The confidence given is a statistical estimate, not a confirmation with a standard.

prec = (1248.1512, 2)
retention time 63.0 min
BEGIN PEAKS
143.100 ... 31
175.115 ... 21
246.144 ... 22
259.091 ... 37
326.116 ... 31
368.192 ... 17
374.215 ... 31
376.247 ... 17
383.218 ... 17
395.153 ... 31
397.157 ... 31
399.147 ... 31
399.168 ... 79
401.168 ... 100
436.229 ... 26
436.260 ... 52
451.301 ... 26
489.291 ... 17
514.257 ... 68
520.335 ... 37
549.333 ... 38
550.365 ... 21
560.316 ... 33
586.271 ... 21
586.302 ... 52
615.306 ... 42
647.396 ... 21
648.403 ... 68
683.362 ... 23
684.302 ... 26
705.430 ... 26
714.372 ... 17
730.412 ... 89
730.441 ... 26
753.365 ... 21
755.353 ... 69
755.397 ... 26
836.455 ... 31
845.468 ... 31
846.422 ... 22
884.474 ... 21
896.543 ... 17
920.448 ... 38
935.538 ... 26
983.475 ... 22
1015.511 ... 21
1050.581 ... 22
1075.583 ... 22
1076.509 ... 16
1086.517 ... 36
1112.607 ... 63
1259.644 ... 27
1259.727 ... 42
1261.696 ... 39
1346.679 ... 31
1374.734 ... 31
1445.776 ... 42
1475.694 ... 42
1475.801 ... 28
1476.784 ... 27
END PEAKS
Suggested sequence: (+304.21)-MLVGMVDVIFSDVAQPDQAR (prob. 99%)
PTMs: an iTRAQ 8-plex tag on the N-terminus; Precursor error: +0.5 ppm; Explained intensity: 22%; Cleavages seen: 12 of 19; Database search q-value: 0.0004; Neutral mass: 2494.288 Da
Assigned peaks:
374.215: y3
436.260: b1
549.333: b2
586.302: y5
648.403: b3
705.430: b4
714.372: y13-H2O++
836.455: b5
884.474: y8
935.538: b6
1050.581: b7
1086.517: y10
1346.679: y12

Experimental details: The biological source of the sample is Arachis hypogaea. Proteomic identification and quantitation of peanut shells under different treatment conditions. Samples were iTRAQ-labelled, pooled into two multiplexed sets, and each set was separated into high-pH reversed-phase fractions analysed by LC-MS/MS. Sample conditions: run type: fraction series; material: shell; extract: high-pH reversed-phase peptide fraction; itraq channels: mixed treatment conditions. Digestion protease: trypsin. The instrument was TripleTOF 5600.